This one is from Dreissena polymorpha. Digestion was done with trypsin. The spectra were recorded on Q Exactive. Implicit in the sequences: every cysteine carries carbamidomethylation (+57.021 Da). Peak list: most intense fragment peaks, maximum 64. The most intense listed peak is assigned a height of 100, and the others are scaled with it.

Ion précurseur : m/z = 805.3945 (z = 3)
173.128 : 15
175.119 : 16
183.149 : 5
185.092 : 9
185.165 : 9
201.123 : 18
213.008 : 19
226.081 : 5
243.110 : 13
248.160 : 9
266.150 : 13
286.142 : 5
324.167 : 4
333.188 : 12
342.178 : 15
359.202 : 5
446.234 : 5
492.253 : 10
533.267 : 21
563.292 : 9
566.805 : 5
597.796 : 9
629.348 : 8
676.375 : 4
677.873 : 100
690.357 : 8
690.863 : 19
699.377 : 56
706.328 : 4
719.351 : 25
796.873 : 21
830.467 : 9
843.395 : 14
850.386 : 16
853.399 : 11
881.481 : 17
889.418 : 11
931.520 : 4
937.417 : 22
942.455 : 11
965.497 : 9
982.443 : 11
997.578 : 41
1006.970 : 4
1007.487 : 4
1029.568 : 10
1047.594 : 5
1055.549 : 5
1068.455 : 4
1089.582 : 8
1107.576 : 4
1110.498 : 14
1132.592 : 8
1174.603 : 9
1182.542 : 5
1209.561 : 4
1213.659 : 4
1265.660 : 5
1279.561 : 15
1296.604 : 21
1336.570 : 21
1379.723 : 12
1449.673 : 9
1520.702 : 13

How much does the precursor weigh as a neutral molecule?
With 1.00728 as the proton mass, (m/z − 1.00728) × 3 = 2413.162 Da.

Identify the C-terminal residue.
Arginine, R.

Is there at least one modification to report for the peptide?
No, there is none to report.

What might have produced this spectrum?
VTTTPGSHIALGPNMSMWSSPSR (99%)

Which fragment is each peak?
175.119: y1, 359.202: y3, 446.234: y4, 533.267: y5, 719.351: y6, 850.386: y7, 937.417: y8, 1068.455: y9, 1279.561: y11, 1336.570: y12, 1449.673: y13, 1520.702: y14, 201.123: b2, 965.497: b10, 342.178: y3-NH3, 173.128: a2, 492.253: int(PGSHI), 563.292: int(PGSHIA)

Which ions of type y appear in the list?
y1, y3, y4, y5, y6, y7, y8, y9, y11, y12, y13 and y14.

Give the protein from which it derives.
DZIP3-like HEPN domain-containing protein (DPMN_171247, A0A9D4IFE0), residues 548 to 570.